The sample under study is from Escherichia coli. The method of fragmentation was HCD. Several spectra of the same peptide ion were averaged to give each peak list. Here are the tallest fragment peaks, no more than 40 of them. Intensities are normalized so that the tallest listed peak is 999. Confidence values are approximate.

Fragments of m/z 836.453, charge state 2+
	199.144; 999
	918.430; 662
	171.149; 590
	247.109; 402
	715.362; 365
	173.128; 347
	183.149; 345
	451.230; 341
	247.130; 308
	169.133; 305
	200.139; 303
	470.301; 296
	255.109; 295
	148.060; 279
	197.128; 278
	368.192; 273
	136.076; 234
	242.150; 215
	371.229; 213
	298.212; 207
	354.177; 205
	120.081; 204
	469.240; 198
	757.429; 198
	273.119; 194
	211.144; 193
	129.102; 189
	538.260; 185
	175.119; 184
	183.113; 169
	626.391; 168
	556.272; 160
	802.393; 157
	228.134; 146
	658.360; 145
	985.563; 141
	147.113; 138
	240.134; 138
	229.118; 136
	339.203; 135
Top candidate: VVVTGLGMLSPVGNTVE
Probability correct: 99%
Other possibilities: n/a
Backbone bonds with an ion: 8 of 16
Protein match: 3-oxoacyl-[acyl-carrier-protein] synthase 2 (fabF, P0AAI5)
Order taken from the database: T4-G7, P11-T15
Fragment ions:
  148.06 y_1+
  247.13 y_2+
  715.36 y_7+
  802.39 y_8+
  199.14 b_2+
  298.21 b_3+
  626.39 b_7+
  757.43 b_8+
  229.12 y_2-H2O+
  171.15 a_2+
  228.13 int GLG
  255.11 int GNT-H2O
  273.12 int GNT
  368.19 int PVGN
  371.23 int VTGL
  469.24 int PVGNT